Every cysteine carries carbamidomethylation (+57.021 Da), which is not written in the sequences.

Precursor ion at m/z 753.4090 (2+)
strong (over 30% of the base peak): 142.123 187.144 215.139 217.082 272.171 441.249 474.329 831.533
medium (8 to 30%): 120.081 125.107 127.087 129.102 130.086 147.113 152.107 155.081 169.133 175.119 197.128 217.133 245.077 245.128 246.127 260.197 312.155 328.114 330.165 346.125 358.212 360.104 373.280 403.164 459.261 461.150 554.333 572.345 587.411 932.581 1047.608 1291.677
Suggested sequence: LTDEDTPFITILK - secure, 99%
PTMs: none
Molecular formula: C69H112N14O23
Monoisotopic mass: 1504.8025 Da
Share of listed intensity explained: 67%
Measured neutral mass: 1504.803 Da
Order taken from the database: L1-T2, P7-F8
Explained peaks: 120.081 = imm F, 129.102 = y1-H2O, 130.086 = y1-NH3, 147.113 = y1, 187.144 = a2, 197.128 = b2-H2O, 215.139 = b2, 217.082 = TD internal, 217.133 = PF-CO internal, 245.077 = DE internal, 245.128 = PF internal, 260.197 = y2, 312.155 = b3-H2O, 328.114 = TDE-H2O internal, 330.165 = b3, 346.125 = TDE internal, 358.212 = PFI internal, 360.104 = DED internal, 373.280 = y3, 459.261 = TPFI internal, 461.150 = TDED internal, 474.329 = y4, 572.345 = PFITI internal, 587.411 = y5, 831.533 = y7, 932.581 = y8, 1047.608 = y9, 1291.677 = y11

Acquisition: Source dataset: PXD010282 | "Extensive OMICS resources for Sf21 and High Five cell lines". Organisms in this study: Spodoptera frugiperda and Trichoplusia ni. Experimental condition: strain: Sf21; material: cells; extract: tryptic peptides, high pH reversed-phase prefractionated; method: MaxQuant Andromeda peak list, HCD FTMS. Protein digestion was performed with trypsin. Fragment peaks have been charge-reduced to 1+ wherever their charge could be determined.